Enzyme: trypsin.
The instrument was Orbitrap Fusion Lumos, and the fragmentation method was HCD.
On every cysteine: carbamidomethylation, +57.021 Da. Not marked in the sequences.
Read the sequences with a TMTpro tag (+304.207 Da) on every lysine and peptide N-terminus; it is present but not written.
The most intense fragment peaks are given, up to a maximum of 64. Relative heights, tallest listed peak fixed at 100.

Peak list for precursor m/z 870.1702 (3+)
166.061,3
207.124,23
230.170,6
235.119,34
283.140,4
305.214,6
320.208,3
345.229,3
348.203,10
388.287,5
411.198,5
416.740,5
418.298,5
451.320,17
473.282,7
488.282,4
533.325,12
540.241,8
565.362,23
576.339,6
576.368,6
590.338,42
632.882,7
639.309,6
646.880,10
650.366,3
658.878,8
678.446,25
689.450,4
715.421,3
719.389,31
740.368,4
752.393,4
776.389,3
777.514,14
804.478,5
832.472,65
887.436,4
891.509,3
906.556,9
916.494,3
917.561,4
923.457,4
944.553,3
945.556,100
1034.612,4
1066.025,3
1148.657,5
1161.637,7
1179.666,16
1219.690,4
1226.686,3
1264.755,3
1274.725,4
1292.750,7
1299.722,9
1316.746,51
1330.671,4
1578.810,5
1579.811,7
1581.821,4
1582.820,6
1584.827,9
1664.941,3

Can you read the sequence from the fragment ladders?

The precursor, m/z 870.1702 with charge state 3+, has neutral mass 2607.489 Da.

y series (read from the C-terminus; start 19.018, water plus a proton):
y1 451.320: +432.302 = K(+304.21)
y2 565.362: +114.042 = N
y3 678.446: +113.084 = L/I
y4 777.514: +99.068 = V
y5 906.556: +129.042 = E
y6 1034.612: +128.056 = Q
y7 1148.657: +114.045 = N
y8 1219.690: +71.033 = A
y9 1316.746: +97.056 = P
Interval from the last y ion to the full peptide (MH+): 1291.75 = an unassigned stretch

b ladder (N-terminus first), start = proton (1.007):
b1 418.298: +417.291 = L/I with the terminal +304.21
b2 533.325: +115.027 = D
b 719.389: +186.064 = a gap, perhaps W, or A + D, or E + G
b 832.472: +113.083 = L/I
b 945.556: +113.084 = L/I
b 1179.666: +234.110 = a gap, perhaps A + Y, or F + S, or H + P
b 1292.750: +113.084 = L/I

Sequence with mass gaps: LD[gap 186.064]LL[gap 234.110]LPANQEVLNK. L is written for L/I.

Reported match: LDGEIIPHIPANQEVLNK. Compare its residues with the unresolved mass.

- GE: calculated 186.064, observed 186.064
- PH: calculated 234.112, observed 234.110
Peptide mass: 2607.488 Da (calculated).

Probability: 99%
Peak annotations:
  945.556 b6
  832.472 b5
  1316.746 y9
  235.119 PH internal
  719.389 b4
  678.446 y3
  565.362 y2
  207.124 PH-CO internal
  451.320 y1
  1179.666 b8
  777.514 y4
  533.325 b2
  348.203 IPH internal
  646.880 b9^2
  906.556 y5
  1299.722 y9-NH3
  540.241 PANQE internal
  658.878 y9^2
  1292.750 b9
  639.309 PANQEV internal
  305.214 cleaved tag
  418.298 b1
  804.478 a5
  1148.657 y7
  411.198 PANQ internal
  1034.612 y6
  283.140 PAN internal
  917.561 a6
  1219.690 y8
  715.421 y10^2
  1264.755 a9
  916.494 b14^2
  650.366 y9-NH3^2